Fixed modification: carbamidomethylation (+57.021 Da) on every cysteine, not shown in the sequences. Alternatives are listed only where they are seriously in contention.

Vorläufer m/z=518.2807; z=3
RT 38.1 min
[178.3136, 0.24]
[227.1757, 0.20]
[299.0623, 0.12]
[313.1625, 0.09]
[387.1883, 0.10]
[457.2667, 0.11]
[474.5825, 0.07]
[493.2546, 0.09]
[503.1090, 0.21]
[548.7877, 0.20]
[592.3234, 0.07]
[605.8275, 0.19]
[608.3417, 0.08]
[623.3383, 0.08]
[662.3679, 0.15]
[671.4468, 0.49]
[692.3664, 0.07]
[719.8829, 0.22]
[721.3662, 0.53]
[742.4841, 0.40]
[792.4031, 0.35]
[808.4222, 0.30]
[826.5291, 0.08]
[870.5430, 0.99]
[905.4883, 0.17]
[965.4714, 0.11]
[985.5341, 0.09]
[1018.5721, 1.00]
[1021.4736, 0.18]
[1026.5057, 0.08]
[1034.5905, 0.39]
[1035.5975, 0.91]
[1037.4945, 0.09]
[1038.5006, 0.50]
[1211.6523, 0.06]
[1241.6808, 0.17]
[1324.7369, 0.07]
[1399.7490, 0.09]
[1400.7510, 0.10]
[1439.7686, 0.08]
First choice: HSARPGAPPPQPLDL
How sure: 0.90
Modifications: none; Theoretical neutral mass: 1551.8158 Da; Explained intensity: 16%; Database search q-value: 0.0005; Protein's organism: Homo sapiens; Observed mass: 1551.820 Da
What each peak is: c3 at 313.1625 | y4 at 457.2667 | b11++ at 548.7877 | c12++ at 605.8275 | c6 at 623.3383 | c13++ at 662.3679 | c14++ at 719.8829 | c10 at 985.5341 | z12 at 1241.6808 | z14 at 1399.7490 | z14+H at 1400.7510

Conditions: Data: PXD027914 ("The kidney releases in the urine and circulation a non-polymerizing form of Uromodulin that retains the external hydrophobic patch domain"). The sample material stems from Homo sapiens. Proteolysis was carried out with chymotrypsin. The method of fragmentation was EThcD.